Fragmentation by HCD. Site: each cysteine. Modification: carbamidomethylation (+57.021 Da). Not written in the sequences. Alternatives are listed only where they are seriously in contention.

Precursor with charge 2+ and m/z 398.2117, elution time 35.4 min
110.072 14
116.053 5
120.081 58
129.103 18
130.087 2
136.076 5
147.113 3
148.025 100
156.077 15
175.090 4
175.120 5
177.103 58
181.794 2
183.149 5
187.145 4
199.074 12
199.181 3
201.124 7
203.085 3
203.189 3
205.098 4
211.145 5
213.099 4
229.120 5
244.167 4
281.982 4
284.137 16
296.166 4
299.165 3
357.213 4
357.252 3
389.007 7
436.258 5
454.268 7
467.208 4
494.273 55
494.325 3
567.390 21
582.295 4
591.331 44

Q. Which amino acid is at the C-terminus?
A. Histidine [H].

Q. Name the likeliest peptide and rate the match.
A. GFPPLAGH
Est. probability: 0.95

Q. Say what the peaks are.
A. 110.072 is immonium H | 120.081 is immonium F | 156.077 is y1 | 177.103 is a2 | 183.149 is internal PL-CO | 205.098 is b2 | 211.145 is internal PL | 213.099 is y2 | 284.137 is y3 | 296.166 is y6 2+ | 436.258 is internal PPLAG | 494.273 is y5 | 591.331 is y6

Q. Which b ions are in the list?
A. b2.